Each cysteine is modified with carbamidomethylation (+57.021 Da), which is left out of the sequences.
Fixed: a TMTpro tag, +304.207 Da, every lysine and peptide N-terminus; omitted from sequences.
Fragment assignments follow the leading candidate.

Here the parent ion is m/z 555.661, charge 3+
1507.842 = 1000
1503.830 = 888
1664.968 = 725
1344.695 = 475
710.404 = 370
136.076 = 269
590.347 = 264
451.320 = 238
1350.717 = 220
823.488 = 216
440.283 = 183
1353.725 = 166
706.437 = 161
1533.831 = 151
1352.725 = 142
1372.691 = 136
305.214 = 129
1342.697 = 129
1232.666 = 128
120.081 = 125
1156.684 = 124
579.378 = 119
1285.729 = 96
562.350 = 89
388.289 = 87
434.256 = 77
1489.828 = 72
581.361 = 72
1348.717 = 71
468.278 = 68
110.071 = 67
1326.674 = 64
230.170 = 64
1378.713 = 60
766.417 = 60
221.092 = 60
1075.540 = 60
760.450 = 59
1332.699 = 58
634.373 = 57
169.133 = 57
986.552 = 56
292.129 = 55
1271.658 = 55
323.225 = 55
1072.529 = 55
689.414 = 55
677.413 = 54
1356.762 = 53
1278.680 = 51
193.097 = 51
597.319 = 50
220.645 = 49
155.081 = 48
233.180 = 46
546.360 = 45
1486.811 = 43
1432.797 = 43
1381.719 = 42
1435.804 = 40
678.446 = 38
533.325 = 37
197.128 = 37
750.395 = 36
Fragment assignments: no assignments
Call: unidentified
Neutral mass: 1663.961 Da

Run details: Organism(s): Rattus norvegicus. Experimental condition: material: hippocampus; time: aged (70 weeks old at start); tmt mix: ethanol gavage and water gavage rats; fraction: 11. Enzyme: trypsin. Instrument of acquisition: Q Exactive HF.